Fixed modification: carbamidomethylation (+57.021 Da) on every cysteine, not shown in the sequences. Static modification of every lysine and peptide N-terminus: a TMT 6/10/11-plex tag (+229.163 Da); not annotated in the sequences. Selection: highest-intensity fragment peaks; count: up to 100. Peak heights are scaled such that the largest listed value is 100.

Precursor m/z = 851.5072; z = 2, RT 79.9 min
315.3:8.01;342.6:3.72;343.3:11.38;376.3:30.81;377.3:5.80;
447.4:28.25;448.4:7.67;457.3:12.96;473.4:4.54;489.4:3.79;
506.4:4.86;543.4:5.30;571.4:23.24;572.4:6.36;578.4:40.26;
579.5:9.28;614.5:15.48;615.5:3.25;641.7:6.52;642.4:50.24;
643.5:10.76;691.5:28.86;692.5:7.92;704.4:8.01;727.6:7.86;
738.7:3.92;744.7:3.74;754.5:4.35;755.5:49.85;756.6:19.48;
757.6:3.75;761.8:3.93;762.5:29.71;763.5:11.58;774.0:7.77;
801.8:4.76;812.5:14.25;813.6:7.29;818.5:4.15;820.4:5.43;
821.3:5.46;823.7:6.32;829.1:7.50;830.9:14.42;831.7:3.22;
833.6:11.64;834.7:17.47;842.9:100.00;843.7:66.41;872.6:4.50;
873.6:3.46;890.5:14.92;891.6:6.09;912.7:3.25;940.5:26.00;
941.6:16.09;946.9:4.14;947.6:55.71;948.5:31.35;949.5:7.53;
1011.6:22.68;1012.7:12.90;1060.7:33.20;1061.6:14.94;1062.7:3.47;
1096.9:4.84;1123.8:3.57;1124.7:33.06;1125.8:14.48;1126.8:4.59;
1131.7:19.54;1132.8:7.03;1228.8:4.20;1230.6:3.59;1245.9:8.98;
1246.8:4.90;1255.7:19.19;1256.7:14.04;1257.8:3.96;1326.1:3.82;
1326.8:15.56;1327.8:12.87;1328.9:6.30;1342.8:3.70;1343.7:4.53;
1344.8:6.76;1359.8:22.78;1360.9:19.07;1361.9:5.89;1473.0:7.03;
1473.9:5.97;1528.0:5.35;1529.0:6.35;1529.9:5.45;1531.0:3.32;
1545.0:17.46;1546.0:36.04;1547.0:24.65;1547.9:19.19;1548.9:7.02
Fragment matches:
y1+	376.3
y2+	447.4
y3+	578.4
y4+	691.5
y5+	762.5
y6+	890.5
y7+	947.6
y8+	1060.7
y9+	1131.7
y10+	1245.9
y11+	1359.8
b1+	343.3
b2+	457.3
b3+	571.4
b4+	642.4
b5+	755.5
b6+	812.5
b7+	940.5
b8+	1011.6
b9+	1124.7
b10+	1255.7
b11+	1326.8
y10-NH3+	1228.8
y11-NH3+	1342.8
a1+	315.3
a3+	543.4
a4+	614.5
precursor-H2O++	842.9
y1+ isotope	377.3
y2+ isotope	448.4
b3+ isotope	572.4
y3+ isotope	579.5
b4+ isotope	643.5
y4+ isotope	692.5
b5+ isotope	756.6
y5+ isotope	763.5
b6+ isotope	813.6
y6+ isotope	891.6
b7+ isotope	941.6
y7+ isotope	948.5
b8+ isotope	1012.7
y8+ isotope	1061.6
b9+ isotope	1125.8
y9+ isotope	1132.8
y10+ isotope	1246.8
b10+ isotope	1256.7
b11+ isotope	1327.8
y11+ isotope	1360.9
Assignment: INNALGQALMAK
Conf.: almost certain
Modifications: only the fixed ones; Molecular formula: C69[13C]8H134N18[15N]2O20S; Monoisotopic mass: 1701.0013 Da; Cleavages seen: 11 of 11; Protein: Tryptophan synthase beta chain (trpB, Q31L96); Protein's organism: Synechococcus elongatus; Measured neutral mass: 1701.000 Da; Residues the ladder does not order: none

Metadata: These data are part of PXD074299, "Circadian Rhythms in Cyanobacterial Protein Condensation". Origin (species): Synechococcus elongatus PCC 7942 = FACHB-805. Recorded for this sample: strain: PCC 7942; time: dusk; extract: soluble supernatant fraction. Digested with trypsin. Mass spectrometer: Orbitrap Fusion Lumos. Fragmentation method: CID. Low-resolution MS/MS; allow 0.5 m/z on fragment masses.